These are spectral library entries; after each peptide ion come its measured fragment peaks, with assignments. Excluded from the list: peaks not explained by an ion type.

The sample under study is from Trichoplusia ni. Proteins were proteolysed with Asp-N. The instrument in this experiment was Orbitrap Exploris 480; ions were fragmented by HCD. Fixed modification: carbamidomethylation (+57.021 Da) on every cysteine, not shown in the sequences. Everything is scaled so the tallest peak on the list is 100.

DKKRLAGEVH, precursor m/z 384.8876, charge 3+
1. 156.077; 100 "y1+"
2. 455.267; 57 "y8++"
3. 346.546; 33 "y9+++"
4. 255.145; 15 "y2+"
5. 379.214; 12 "prec-NH3+++"
6. 898.508; 9 "b8+"
7. 378.884; 9 "prec-H2O+++"
8. 226.118; 8 "b2-H2O+"
9. 391.220; 8 "y7++"
10. 449.759; 7 "b8++"
11. 441.209; 7 "y4+"
12. 446.755; 6 "y8-NH3++"
13. 499.294; 5 "b9++"
14. 512.248; 5 "y5+"
15. 441.247; 4 "b8-NH3++"
16. 440.755; 4 "b8-H2O++"
17. 227.102; 3 "b2-NH3+"
18. 237.135; 2 "y2-H2O+"
P(correct): 99%